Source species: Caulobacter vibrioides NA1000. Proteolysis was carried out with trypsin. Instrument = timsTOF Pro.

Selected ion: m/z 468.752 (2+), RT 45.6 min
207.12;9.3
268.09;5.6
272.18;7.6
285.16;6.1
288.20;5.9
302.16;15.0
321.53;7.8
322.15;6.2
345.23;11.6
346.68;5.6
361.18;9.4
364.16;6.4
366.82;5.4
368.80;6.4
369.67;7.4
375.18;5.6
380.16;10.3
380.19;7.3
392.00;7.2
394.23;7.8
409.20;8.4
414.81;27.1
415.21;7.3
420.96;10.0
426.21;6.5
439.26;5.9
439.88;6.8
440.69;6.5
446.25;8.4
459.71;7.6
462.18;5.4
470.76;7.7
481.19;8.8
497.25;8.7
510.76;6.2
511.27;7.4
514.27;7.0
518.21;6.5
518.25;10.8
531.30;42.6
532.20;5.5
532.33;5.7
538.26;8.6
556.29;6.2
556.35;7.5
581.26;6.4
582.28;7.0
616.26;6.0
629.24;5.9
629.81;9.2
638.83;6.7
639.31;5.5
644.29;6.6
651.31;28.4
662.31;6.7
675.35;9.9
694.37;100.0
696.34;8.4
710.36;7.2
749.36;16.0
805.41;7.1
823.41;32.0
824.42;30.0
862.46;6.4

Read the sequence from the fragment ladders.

The precursor at m/z 468.752, charge 2+, has a neutral mass of 935.489 Da.

From a start of water plus a proton (19.018), the y ions read from the C-terminal end:
y2 288.20: +269.18 = a gap consistent with L/I + R
y3 345.23: +57.03 = G
y4 531.30: +186.07 = W
y5 694.37: +163.07 = Y
y6 823.41: +129.04 = E
The last y ion falls 113.09 short of MH+, which corresponds to L/I

Putting the steps together: LEYWG[gap 269.18]. This is not a full sequence. Leu and Ile weigh the same, so both are written L.

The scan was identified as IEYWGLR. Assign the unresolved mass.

LR accounts for the 269.18 gap (calc. 269.185).
Calculated mass 935.487 Da; observed 935.489 Da.

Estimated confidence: 99%
Interpreted peaks: 288.20 (y2+ +LR) | 345.23 (y3+ +G) | 531.30 (y4+ +W) | 694.37 (y5+ +Y) | 823.41 (y6+ +E) | 514.27 (y4-NH3+) | 805.41 (y6-H2O+)